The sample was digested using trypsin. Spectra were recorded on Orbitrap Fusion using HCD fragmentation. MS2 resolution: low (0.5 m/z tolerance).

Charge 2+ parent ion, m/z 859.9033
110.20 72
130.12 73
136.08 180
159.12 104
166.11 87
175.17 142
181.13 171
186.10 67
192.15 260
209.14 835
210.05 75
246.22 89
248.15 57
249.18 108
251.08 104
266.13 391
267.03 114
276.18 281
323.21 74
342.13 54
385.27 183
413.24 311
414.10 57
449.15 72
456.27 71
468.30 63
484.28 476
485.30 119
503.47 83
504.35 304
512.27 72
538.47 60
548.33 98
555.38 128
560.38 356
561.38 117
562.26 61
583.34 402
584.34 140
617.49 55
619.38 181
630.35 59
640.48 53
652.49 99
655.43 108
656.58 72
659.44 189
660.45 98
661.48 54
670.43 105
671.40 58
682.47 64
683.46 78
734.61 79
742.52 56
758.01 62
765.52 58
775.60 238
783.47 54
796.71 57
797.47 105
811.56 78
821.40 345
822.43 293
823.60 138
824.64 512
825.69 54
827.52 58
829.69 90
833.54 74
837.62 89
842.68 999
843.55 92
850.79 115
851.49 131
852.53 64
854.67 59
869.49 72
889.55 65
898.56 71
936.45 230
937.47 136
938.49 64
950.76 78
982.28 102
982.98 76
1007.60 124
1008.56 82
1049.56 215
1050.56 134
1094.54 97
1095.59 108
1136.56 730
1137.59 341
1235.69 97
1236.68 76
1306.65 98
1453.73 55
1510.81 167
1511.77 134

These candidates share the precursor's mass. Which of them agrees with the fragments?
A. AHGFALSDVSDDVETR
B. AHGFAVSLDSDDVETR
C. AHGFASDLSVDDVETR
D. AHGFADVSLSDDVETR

B, i.e. AHGFAVSLDSDDVETR. Matches among the b and y ions: 17 for A, 23 for B, 15 for C and 17 for D.

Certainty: 0.99
Peak identities: imm H = 110.20 | y1 = 175.17 | a2 = 181.13 | b2-NH3 = 192.15 | b2 = 209.14 | b3-H2O = 248.15 | b3-NH3 = 249.18 | b3 = 266.13 | y2 = 276.18 | a4 = 385.27 | b4 = 413.24 | b4 iso1 = 414.10 | a5 = 456.27 | b5 = 484.28 | b5 iso1 = 485.30 | y4 = 504.35 | a6 = 555.38 | b6 = 583.34 | b6 iso1 = 584.34 | y5 = 619.38 | b7-H2O = 652.49 | b7 = 670.43 | b7 iso1 = 671.40 | b8-H2O = 765.52 | b8 = 783.47 | y7 = 821.40 | y15++ = 824.64 | p-H2O++ = 850.79 | b9 = 898.56 | y8 = 936.45 | y8 iso1 = 937.47 | y9 = 1049.56 | y9 iso1 = 1050.56 | y10 = 1136.56 | y10 iso1 = 1137.59 | y11 = 1235.69 | y11 iso1 = 1236.68 | y12 = 1306.65 | y13 = 1453.73 | y14 = 1510.81 | y14 iso1 = 1511.77